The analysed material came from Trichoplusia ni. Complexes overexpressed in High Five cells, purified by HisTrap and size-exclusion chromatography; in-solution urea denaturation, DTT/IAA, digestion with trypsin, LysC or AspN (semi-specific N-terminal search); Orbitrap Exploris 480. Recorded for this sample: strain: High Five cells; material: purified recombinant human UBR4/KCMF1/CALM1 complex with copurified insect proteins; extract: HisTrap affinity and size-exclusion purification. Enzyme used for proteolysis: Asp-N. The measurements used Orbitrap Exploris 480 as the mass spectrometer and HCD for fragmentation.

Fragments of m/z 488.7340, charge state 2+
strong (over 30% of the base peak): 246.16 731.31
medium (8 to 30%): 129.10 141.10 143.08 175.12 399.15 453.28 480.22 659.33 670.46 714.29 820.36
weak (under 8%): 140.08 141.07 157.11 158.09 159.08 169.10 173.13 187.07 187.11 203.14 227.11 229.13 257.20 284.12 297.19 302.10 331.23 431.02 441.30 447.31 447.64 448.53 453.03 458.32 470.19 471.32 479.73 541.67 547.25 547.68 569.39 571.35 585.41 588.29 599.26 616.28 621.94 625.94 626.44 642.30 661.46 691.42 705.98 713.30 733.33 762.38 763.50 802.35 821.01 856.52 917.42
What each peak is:
m/z 175.12: y1
m/z 246.16: y2
m/z 547.25: y5
m/z 733.33: y6
m/z 820.36: y7
m/z 616.28: b5
m/z 731.31: b6
m/z 802.35: b7
m/z 157.11: y1-H2O
m/z 158.09: y1-NH3
m/z 229.13: y2-NH3
m/z 227.11: b2-NH3
m/z 599.26: b5-NH3
m/z 713.30: b6-H2O
m/z 714.29: b6-NH3
m/z 588.29: a5
m/z 479.73: prec-H2O²⁺
m/z 480.22: prec-NH3²⁺
m/z 159.08: internal GE-CO
m/z 187.07: internal GE
m/z 302.10: internal GED
Leading candidate: RSWGEDAR (high, 99%)
PTMs: none | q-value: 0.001 | Precursor neutral mass: 975.453 Da | Order not fixed by the main ion series: G4-E5